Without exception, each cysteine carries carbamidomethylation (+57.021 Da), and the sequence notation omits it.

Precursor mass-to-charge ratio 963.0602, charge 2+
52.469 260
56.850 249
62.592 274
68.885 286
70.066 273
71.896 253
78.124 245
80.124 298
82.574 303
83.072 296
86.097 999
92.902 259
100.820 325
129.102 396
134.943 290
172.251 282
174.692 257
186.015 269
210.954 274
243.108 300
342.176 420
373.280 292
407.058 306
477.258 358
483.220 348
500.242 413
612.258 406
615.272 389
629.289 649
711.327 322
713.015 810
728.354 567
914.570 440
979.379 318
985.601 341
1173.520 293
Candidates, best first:
* LDGTNQVVIAPPALYLLK, probability 90%
Formula: C90H149N21O25; Calculated monoisotopic mass: 1924.1033 Da; Cleavages seen: 5 of 17; Source protein: Triosephosphate isomerase (CNAG_02035, J9VT31); Species: Cryptococcus neoformans; Order not shown by the fragments: L1-Q6, V8-I9, P11-Y15, L16-K18
Fragment matches: 373.280: y3, 914.570: y8, 985.601: y9, 629.289: b6, 728.354: b7, 129.102: y1-H2O, 483.220: b5-H2O, 612.258: b6-NH3, 711.327: b7-NH3, 342.176: int(NQV), 70.066: imm. P, 86.097: imm. L/I

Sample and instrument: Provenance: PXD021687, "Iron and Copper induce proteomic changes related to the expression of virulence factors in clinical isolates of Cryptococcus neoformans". In terms of species, the sample is from Cryptococcus neoformans VNI. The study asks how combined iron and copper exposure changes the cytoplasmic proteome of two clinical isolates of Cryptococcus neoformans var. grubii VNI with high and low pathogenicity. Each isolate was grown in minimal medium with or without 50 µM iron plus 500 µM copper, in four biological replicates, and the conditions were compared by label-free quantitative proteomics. Conditions of this sample: strain: clinical isolate 2807 (VNI); material: cytoplasmic protein extract of yeast cells; medium: minimal medium. Digestion protease: trypsin. Measurements were performed with Q Exactive HF as the instrument.